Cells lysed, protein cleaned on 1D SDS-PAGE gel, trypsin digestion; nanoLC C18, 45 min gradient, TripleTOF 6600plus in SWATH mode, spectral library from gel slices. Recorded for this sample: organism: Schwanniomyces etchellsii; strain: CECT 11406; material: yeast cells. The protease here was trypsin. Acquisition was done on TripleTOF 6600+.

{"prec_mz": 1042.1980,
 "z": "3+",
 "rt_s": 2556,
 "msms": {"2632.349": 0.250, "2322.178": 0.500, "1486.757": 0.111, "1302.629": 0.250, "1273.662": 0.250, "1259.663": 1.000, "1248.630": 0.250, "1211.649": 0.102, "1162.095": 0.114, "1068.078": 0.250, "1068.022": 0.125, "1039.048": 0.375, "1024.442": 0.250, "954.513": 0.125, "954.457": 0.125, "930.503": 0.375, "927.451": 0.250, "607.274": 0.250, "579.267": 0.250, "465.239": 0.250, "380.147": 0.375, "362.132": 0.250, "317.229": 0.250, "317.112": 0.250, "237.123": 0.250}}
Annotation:
- 1259.663: y25(2+)
- 2322.178: y23
- 380.147: b3
- 1039.048: y20(2+)
- 237.123: a2
- 362.132: b3-H2O
- 607.274: b5
- 2632.349: y26
Possible peptides: {"YTDLNPVGMGAFGLVC[+57.0215]SAVDKLTGQNVAVK": "tentative"}
Precursor neutral mass: 3123.572 Da